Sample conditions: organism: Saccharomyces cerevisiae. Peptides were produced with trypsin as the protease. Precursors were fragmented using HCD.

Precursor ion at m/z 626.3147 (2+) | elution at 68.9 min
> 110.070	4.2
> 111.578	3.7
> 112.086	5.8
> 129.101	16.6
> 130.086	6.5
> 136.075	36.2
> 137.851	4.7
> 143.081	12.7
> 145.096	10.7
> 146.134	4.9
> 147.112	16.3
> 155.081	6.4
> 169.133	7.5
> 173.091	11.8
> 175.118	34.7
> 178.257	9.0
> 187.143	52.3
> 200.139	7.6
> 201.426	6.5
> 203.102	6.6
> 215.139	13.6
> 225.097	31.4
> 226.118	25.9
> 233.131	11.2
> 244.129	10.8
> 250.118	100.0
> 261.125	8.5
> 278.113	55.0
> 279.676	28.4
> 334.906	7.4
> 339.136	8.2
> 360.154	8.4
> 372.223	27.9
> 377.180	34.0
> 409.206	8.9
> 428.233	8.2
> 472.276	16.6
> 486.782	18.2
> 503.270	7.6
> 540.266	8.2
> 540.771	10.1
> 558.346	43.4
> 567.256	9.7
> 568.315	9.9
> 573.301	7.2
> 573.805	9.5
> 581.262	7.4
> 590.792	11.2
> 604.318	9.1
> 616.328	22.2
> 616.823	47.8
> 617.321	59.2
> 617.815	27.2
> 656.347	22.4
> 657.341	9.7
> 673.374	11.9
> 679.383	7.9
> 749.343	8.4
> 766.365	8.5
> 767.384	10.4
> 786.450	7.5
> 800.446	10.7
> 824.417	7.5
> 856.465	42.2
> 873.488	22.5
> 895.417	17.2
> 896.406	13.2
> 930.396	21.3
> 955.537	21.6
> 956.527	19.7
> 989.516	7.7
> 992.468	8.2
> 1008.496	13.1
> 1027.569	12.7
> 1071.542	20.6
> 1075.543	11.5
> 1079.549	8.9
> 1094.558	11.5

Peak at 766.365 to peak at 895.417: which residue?
The residue matching the gap of 129.052 is glutamate (E), residue mass 129.043.

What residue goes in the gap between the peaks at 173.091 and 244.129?
The residue matching the gap of 71.038 is alanine (A), residue mass 71.037.

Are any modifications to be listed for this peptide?
No, nothing to report.

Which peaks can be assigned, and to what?
226.12 b3-H2O; 895.42 y7; 129.10 y1-H2O; 147.11 y1; 1008.50 y8; 173.09 b2; 590.79 y10++; 244.13 b3; 145.10 a2; 540.77 y9++ M+1; 409.21 y3; 1079.55 y9; 766.37 y6; 749.34 y6-NH3; 540.27 y9++; 130.09 y1-NH3; 155.08 b2-H2O

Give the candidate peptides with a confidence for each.
1) ATAIENKDFDK	99%

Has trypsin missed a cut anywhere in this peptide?
1, namely after K7.

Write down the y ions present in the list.
y1, y3, y6, y7, y8, y9 and y10.

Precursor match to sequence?
Referenced to the computed m/z of 626.3144, the error is +0.5 ppm.